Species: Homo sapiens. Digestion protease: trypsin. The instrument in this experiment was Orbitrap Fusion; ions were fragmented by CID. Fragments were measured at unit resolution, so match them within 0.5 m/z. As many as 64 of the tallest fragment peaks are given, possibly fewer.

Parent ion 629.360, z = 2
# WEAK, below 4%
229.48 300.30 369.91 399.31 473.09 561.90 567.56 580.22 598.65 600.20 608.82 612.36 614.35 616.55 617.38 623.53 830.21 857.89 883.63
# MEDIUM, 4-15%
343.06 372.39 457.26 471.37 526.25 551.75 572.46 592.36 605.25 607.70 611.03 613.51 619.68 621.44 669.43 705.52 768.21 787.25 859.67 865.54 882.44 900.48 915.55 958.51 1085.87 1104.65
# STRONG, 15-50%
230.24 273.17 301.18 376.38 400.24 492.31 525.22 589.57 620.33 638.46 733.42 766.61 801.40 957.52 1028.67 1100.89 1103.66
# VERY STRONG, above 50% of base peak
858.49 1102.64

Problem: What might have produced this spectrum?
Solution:
1) [TMT6plex]-AVGYIC[Methylthio]K[TMT6plex]	near certain, 99%

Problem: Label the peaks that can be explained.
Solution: a1 at 273.17; b1 at 301.18; a2 at 372.39; y1 at 376.38; b2 at 400.24; b3 at 457.26; y2 at 525.22; y2 isotope at 526.25; a4 at 592.36; y3 at 638.46; b5 at 733.42; y4 at 801.40; y5 at 858.49; y5 isotope at 859.67; b6 at 882.44; b6 isotope at 883.63; y6 at 957.52; y6 isotope at 958.51

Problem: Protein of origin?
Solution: N-acylneuraminate cytidylyltransferase (CMAS, Q8NFW8), residues 400 to 406.

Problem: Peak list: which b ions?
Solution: b1, b2, b3, b5 and b6.

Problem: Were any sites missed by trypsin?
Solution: None present.

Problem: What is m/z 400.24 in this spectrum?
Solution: What appears at m/z 400.24 is b2, namely the first 2 residues (AV), charge 1+.